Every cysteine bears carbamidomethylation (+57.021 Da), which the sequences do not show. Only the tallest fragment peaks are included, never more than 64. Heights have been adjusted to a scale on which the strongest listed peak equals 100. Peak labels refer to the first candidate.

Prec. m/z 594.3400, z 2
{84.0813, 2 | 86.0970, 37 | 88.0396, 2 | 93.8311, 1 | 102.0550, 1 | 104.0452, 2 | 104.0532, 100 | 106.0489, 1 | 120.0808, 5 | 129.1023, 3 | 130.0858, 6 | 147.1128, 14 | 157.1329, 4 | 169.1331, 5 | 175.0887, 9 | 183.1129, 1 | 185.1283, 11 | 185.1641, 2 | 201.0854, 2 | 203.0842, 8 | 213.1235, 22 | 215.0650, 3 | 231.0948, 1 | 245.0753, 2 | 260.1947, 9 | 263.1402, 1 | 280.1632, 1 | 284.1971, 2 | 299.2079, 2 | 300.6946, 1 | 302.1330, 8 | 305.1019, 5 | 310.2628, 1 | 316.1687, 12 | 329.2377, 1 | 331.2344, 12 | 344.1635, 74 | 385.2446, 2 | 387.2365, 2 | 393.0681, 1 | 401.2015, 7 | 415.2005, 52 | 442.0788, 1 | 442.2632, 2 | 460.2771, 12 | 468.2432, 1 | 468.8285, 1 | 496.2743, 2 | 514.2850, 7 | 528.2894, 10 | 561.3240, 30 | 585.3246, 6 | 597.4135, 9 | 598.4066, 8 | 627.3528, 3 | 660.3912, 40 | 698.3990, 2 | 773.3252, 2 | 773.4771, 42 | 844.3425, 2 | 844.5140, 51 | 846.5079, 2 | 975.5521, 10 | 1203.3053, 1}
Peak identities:
* 147.1128 = y1
* 260.1947 = y2
* 331.2344 = y3
* 460.2771 = y4
* 561.3240 = y5
* 660.3912 = y6
* 773.4771 = y7
* 844.5140 = y8
* 975.5521 = y9
* 213.1235 = b2
* 344.1635 = b3
* 415.2005 = b4
* 528.2894 = b5
* 627.3528 = b6
* 129.1023 = y1-H2O
* 130.0858 = y1-NH3
* 442.2632 = y4-H2O
* 185.1283 = a2
* 316.1687 = a3
* 175.0887 = internal MA-CO
* 201.0854 = internal EA
* 203.0842 = internal MA
* 284.1971 = internal ALV
* 302.1330 = internal TEA
* 385.2446 = internal ALVT
* 401.2015 = internal VTEA
* 84.0813 = K-NH3 immonium
* 86.0970 = L/I immonium
* 102.0550 = E immonium
* 104.0532 = M immonium
Candidate peptides:
#1 (fo)-ALMALVTEALK	90%
Mods: formylation on the N-terminus; Precursor mass error: +1.9 ppm; Bond coverage: 9 of 10; From protein: Uncharacterized protein (PSYICH_LOCUS665, A0A9P0CKB1); Position in protein: 508-518; Organism: Psylliodes chrysocephalus; Observed mass: 1186.665 Da

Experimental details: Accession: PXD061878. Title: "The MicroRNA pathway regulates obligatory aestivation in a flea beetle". Sampled organism(s): Psylliodes chrysocephalus. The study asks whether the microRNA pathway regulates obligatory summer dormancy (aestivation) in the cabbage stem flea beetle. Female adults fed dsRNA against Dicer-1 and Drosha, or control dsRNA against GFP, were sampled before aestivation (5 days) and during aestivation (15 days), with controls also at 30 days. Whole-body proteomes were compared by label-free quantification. Experimental condition: material: whole body, adult females (pool of 4). The proteins had been digested by trypsin. The instrument in this experiment was Q Exactive; ions were fragmented by HCD.